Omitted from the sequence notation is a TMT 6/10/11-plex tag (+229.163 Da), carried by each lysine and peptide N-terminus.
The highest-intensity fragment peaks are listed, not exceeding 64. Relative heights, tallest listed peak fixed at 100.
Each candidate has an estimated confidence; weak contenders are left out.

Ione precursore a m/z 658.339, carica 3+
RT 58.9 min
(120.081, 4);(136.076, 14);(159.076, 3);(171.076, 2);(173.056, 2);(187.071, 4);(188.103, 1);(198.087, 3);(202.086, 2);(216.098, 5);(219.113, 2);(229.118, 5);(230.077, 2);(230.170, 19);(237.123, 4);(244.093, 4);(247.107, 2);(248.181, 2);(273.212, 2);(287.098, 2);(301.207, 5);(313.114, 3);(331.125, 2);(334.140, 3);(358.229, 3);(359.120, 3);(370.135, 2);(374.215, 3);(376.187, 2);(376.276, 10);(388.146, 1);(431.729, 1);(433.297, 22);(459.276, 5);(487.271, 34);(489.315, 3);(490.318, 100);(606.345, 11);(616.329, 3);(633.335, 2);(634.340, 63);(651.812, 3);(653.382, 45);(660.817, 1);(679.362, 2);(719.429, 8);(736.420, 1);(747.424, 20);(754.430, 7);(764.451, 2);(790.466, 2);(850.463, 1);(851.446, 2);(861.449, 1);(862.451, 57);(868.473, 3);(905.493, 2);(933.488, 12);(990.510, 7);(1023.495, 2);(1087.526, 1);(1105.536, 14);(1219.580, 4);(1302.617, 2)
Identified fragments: {"y1 +K": 376.276, "y2 +G": 433.297, "y3 +G": 490.318, "y4 +Y": 653.382, "y5 +T": 754.430, "y6 +N": 868.473, "b1 +A": 301.207, "b2 +G": 358.229, "b3 +E": 487.271, "b4 +F": 634.340, "b5 +I": 747.424, "b6 +D": 862.451, "b7 +A": 933.488, "b8 +G": 990.510, "b9 +D": 1105.536, "b10 +N": 1219.580, "y5-H2O": 736.420, "y6-H2O": 850.463, "y6-NH3": 851.446, "y8-NH3": 1023.495, "b4-H2O": 616.329, "b9-H2O": 1087.526, "b11-H2O": 1302.617, "a1": 273.212, "a3": 459.276, "a4": 606.345, "a5": 719.429, "a7": 905.493, "int GE-CO": 159.076, "int GD": 173.056, "int GE": 187.071, "int NT-CO": 188.103, "int NT-H2O": 198.087, "int NT": 216.098, "int ID": 229.118, "int DN": 230.077, "int DAG": 244.093, "int GDN": 287.098, "int DNT-H2O": 313.114, "int DNT": 331.125, "int GEF": 334.140, "int DAGD": 359.120, "int FID": 376.187, "int GDNT": 388.146, "imm. F": 120.081, "imm. Y": 136.076, "cleaved tag": 230.170}
Suggested sequence: AGEFIDAGDNTYGGK (0.99)
Mods: only the fixed ones
Elemental formula: C81[13C]8H135N19[15N]2O29
Calculated monoisotopic mass: 1971.9944 Da
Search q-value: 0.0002
Precursor neutral mass: 1971.995 Da
Residues the ladder does not order: none

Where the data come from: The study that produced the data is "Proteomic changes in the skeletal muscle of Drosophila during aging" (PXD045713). Organism of origin: Drosophila melanogaster. Sample conditions: run type: fraction series; strain: w1118; material: thorax (skeletal muscle), male; mixed conditions: age 1 week and 8 weeks; fraction: 9. Peptides were generated by digestion with trypsin. Recorded with HCD fragmentation (instrument: Orbitrap Fusion).